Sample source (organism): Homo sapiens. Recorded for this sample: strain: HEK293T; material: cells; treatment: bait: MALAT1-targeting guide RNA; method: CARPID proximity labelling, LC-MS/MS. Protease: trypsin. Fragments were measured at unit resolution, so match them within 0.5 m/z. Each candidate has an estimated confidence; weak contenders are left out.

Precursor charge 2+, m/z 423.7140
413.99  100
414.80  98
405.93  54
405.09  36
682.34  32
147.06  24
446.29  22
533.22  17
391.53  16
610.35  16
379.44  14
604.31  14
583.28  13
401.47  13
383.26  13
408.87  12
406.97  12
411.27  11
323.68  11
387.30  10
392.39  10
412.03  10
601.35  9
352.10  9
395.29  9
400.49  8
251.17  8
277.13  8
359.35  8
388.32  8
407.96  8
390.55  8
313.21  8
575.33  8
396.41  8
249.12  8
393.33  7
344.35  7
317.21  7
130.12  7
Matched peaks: 147.06: y(1)+ +K; 317.21: y(3)+ +AV; 446.29: y(4)+ +E; 575.33: y(5)+ +Q(deam); 323.68: y(6)++ +A; 359.35: y(7)++ +A; 601.35: b(6)+; 130.12: y(1)-NH3+; 383.26: b(4)-H2O+; 583.28: b(6)-H2O+; 682.34: b(7)-H2O+
Candidate peptides:
  EAAQ(deam)EAVK | 0.99
Formula: C35H59N9O15
Monoisotopic mass: 845.4131 Da
Matched intensity: 22%
Bond coverage: 7 of 7
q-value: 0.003
Precursor neutral mass: 845.413 Da